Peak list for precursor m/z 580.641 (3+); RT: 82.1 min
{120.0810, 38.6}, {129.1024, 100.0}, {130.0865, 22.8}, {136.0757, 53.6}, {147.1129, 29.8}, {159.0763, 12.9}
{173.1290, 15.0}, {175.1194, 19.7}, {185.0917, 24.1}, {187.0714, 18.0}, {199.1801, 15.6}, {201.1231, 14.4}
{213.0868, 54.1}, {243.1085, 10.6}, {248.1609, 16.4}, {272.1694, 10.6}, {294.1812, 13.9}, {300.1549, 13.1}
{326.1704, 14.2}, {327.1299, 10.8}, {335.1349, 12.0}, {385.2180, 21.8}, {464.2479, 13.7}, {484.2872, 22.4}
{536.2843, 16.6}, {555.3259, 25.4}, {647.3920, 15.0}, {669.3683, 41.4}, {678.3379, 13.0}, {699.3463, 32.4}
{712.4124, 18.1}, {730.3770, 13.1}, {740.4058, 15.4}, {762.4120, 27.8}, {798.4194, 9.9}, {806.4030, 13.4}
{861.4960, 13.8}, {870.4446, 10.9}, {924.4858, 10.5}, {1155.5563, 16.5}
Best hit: RLDVANATTVYGNAFK (prob. 99%)
Modifications: none
Matched intensity: 60%
Cleavages seen: 10 of 15
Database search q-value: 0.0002
Organism: Aspergillus fumigatus
Order not fixed by the main ion series: R1-D3, G12-A14
Annotation:
| m/z | ion |
|---|---|
| 129.1024 | y1-H2O |
| 136.0757 | imm. Y |
| 669.3683 | b6 |
| 120.0810 | imm. F |
| 699.3463 | y6 |
| 147.1129 | y1 |
| 555.3259 | b5 |
| 130.0865 | y1-NH3 |
| 484.2872 | b4 |
| 385.2180 | b3 |
| 712.4124 | a7 |
| 536.2843 | y5 |
| 740.4058 | b7 |
| 173.1290 | internal-TV-CO |
| 201.1231 | internal-TV |
| 294.1812 | y2 |
| 335.1349 | internal-YGN |
| 243.1085 | internal-GNA |
| 924.4858 | b9-H2O |
| 798.4194 | y7 |

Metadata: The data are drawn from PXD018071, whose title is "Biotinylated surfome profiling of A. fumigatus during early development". Taxonomy: Aspergillus fumigatus CEA10. Sample conditions: strain: CEA10; extract: SDS buffer extract. Enzyme used for proteolysis: trypsin. What were the spectra measured on? Q Exactive HF.